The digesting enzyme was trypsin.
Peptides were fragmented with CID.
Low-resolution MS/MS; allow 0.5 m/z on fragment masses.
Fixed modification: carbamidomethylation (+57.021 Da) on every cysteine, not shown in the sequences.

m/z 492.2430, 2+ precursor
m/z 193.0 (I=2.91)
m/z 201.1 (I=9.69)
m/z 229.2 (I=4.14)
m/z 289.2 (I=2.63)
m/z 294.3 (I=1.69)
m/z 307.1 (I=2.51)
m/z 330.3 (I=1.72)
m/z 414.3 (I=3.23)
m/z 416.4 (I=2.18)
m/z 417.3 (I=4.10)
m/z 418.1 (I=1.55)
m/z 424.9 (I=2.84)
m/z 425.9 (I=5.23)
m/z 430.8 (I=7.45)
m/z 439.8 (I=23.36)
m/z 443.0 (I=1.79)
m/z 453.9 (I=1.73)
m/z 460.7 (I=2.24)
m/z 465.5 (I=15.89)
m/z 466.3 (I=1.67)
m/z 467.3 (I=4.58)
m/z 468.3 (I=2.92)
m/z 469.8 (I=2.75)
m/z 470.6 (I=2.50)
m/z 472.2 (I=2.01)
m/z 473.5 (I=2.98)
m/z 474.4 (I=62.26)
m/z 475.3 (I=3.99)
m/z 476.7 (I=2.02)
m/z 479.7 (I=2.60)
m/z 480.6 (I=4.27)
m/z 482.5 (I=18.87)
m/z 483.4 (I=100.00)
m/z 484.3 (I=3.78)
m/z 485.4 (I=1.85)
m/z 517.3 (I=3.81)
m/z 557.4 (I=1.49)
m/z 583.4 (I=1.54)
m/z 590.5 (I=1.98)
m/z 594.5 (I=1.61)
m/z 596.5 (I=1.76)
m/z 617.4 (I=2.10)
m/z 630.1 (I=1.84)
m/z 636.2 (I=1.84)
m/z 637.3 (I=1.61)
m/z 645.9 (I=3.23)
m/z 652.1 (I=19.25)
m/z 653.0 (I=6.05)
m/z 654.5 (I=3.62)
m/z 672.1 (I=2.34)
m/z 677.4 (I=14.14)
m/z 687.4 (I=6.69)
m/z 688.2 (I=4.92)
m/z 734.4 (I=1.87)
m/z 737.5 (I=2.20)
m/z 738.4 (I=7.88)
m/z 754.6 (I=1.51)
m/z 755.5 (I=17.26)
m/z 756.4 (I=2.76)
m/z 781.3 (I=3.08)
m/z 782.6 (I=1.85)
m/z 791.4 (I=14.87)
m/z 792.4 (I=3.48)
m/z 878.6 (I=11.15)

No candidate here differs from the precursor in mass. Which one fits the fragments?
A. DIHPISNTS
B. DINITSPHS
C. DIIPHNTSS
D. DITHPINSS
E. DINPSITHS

The answer is D, DITHPINSS. Matched b and y fragment ions: 4 for A, 5 for B, 7 for C, 12 for D and 4 for E.

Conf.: 0.99
Labelled peaks: {"193.0": "y2", "201.1": "a2", "229.2": "b2", "289.2": "y3-H2O", "307.1": "y3", "439.8": "b8 2+", "467.3": "b4", "483.4": "parent-H2O 2+", "517.3": "y5", "654.5": "y6", "677.4": "b6", "737.5": "y7-H2O", "738.4": "y7-NH3", "755.5": "y7", "756.4": "y7 M+1", "791.4": "b7", "792.4": "b7 M+1", "878.6": "b8"}